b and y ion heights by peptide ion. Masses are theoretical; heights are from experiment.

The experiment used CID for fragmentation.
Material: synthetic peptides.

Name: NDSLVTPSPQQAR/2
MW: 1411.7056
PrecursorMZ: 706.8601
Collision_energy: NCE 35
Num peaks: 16
230.08 2 b2+
317.11 3 b3+
430.19 12 b4+
442.73 1 y8++
529.26 33 b5+
592.33 4 y11++
599.33 7 y5+
630.31 33 b6+
686.36 3 y6+
783.41 98 y7+
814.39 3 b8+
884.46 100 y8+
983.53 27 y9+
1096.61 2 y10+
1167.56 1 b11+
1238.60 2 b12+

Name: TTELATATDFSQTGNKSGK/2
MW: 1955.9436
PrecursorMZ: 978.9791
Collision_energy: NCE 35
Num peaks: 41
291.17 6 y3+
332.15 5 b3+
419.26 5 y4+
445.23 8 b4+
453.74 3 y9++
516.27 13 b5+
533.30 7 y5+
584.78 2 y11++
590.33 20 y6+
617.31 5 b6+
635.31 4 y12++
670.83 24 y13++
688.35 6 b7+
691.37 30 y7+
721.35 17 y14++
756.87 29 y15++
789.40 6 b8+
813.41 36 y16++
819.43 10 y8+
877.93 33 y17++
904.43 20 b9+
905.93 17 b18++
906.46 52 y9+
928.46 9 y18++
1051.49 4 b10+
1053.53 100 y10+
1138.53 3 b11+
1168.56 55 y11+
1266.58 2 b12+
1269.61 78 y12+
1340.64 54 y13+
1367.63 5 b13+
1424.65 13 b14+
1441.69 58 y14+
1512.73 28 y15+
1538.70 2 b15+
1625.81 2 y16+
1666.79 3 b16+
1753.82 5 b17+
1754.86 4 y17+
1810.85 2 b18+

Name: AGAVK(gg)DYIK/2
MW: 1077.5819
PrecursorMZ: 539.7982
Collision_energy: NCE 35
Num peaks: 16
200.10 19 b3+
260.20 8 y2+
271.16 25 b5++
299.17 13 b4+
390.72 3 y5++
423.26 23 y3+
440.25 50 y6++
466.75 2 b8++
475.77 66 y7++
504.28 28 y8++
656.34 15 b6+
780.43 100 y5+
819.40 11 b7+
879.49 18 y6+
932.48 37 b8+
950.53 4 y7+